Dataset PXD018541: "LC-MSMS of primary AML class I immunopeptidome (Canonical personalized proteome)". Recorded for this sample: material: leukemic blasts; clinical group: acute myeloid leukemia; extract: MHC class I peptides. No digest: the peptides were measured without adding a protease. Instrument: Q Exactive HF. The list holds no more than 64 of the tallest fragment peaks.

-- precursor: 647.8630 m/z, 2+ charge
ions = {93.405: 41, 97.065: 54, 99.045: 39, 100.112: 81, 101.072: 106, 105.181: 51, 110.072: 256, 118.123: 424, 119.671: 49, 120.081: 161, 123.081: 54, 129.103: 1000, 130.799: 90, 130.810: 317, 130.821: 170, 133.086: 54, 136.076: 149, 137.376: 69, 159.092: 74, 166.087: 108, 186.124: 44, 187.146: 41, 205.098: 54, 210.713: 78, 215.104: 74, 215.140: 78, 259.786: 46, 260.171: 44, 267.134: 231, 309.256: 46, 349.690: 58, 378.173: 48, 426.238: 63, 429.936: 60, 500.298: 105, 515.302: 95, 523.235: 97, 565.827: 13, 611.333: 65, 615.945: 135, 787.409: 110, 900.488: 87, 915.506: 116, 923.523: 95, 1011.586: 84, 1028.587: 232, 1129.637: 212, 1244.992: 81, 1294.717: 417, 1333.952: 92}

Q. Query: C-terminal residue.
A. F (phenylalanine).

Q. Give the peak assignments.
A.
120.081 → imm F
159.092 → imm W
166.087 → y1
186.124 → b2
267.134 → y2
500.298 → b4
611.333 → b5-H2O
787.409 → b7
915.506 → b8
923.523 → y8
1028.587 → b9
1129.637 → b10
1294.717 → parent

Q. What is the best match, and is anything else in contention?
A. KGWKEGTKITF (99%)

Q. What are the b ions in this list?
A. b2, b4, b7, b8, b9 and b10.

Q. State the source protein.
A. DnaJ homolog subfamily B member 1 (DNAJB1, P25685), residues 210 to 220; number of other genes with the same peptide: 1.

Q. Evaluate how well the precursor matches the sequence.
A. A theoretical m/z of 647.8613 puts the error at +2.6 ppm.

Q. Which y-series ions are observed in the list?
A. y1, y2 and y8.